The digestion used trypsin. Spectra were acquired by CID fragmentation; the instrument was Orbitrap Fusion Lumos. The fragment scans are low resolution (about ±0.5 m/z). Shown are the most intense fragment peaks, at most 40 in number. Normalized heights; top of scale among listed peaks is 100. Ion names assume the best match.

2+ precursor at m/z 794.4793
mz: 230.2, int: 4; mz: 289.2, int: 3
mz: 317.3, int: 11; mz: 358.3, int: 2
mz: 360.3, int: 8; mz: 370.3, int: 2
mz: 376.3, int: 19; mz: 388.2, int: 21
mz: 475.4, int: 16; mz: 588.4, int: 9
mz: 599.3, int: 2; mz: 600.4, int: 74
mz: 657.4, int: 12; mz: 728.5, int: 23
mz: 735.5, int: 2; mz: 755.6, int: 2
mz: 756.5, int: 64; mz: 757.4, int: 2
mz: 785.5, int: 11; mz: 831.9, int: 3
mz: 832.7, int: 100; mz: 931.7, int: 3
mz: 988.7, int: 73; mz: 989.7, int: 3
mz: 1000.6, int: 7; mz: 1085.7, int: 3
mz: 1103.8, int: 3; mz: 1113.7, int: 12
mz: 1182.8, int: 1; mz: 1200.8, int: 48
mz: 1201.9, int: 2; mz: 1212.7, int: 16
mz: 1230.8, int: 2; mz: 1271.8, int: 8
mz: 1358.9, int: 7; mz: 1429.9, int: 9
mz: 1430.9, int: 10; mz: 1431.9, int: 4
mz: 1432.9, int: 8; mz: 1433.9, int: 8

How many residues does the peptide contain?
Residues: 11.

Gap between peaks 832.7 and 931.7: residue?
Gap of 99.0 observed, consistent with residue mass 99.1 for valine (V).

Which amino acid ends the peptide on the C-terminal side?
K, that is, lysine.

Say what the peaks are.
289.2 → a1
317.3 → b1
358.3 → y1-18
360.3 → a2
370.3 → b2-18
376.3 → y1
388.2 → b2
475.4 → y2
588.4 → y3
600.4 → b4
657.4 → b5
728.5 → a6
735.5 → y4
756.5 → b6
757.4 → b6 isotope
785.5 → prec-18^2
832.7 → y5
931.7 → y6
988.7 → y7
989.7 → y7 isotope
1000.6 → b8
1103.8 → y8
1113.7 → b9
1182.8 → y9-18
1200.8 → y9
1201.9 → y9 isotope
1212.7 → b10
1271.8 → y10

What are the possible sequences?
[+229.1629]-SAPDGVPFIVK[+229.1629]
Match probability: 0.99

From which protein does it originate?
Rho GTPase-activating protein 45 (ARHGAP45, Q92619), residues 769 to 779.

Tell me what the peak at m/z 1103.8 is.
The ion observed at m/z 1103.8 is y8. It represents the last 8 residues (DGVPFIVK), charge 1+.

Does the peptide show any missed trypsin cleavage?
Missed sites: 0.